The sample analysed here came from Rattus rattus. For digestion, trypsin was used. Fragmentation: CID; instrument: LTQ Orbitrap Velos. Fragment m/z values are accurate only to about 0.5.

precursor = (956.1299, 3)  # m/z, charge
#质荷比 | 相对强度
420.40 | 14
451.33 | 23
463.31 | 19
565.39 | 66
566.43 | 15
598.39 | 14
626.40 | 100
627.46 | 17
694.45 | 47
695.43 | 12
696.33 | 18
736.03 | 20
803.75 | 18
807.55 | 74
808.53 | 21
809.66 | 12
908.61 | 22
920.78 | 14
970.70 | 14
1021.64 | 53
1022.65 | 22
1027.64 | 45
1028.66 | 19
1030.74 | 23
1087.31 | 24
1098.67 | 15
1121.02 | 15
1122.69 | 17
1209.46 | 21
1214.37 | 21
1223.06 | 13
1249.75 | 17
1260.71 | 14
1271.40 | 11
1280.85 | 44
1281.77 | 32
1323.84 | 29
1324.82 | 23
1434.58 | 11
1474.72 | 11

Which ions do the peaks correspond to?
451.33: y1 +K[iTRAQ8plex], 565.39: y3 +GG, 694.45: y4 +E, 807.55: y5 +L, 970.70: y6 +Y, 1027.64: y7 +G, 1098.67: y8 +A, 1249.75: y9 +C[Trioxidation], 1121.02: y18^2, 463.31: b2 +[iTRAQ8plex]-SA, 626.40: b3 +Y, 908.61: b6 +PGQ, 1021.64: b7 +I, 1122.69: b8 +T, 1323.84: b10 +SN, 736.03: b11^2 +M[Oxidation], 920.78: b14^2 +FC[Trioxidation]A, 1030.74: b16^2 +GY, 1087.31: b17^2 +L, 598.39: a3, 566.43: y3 M+1, 627.46: b3 M+1, 695.43: y4 M+1, 808.53: y5 M+1, 1022.65: b7 M+1, 1028.66: y7 M+1, 1324.82: b10 M+1

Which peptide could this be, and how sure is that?
[iTRAQ8plex]-SAYPGQITSNM[Oxidation]FC[Trioxidation]AGYLEGGK[iTRAQ8plex]
Assignment confidence: fairly confident
Other possibilities: none

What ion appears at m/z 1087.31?
Assignment for m/z 1087.31: b17^2, i.e. the first 17 residues (SAYPGQITSNMFCAGYL), charge 2+.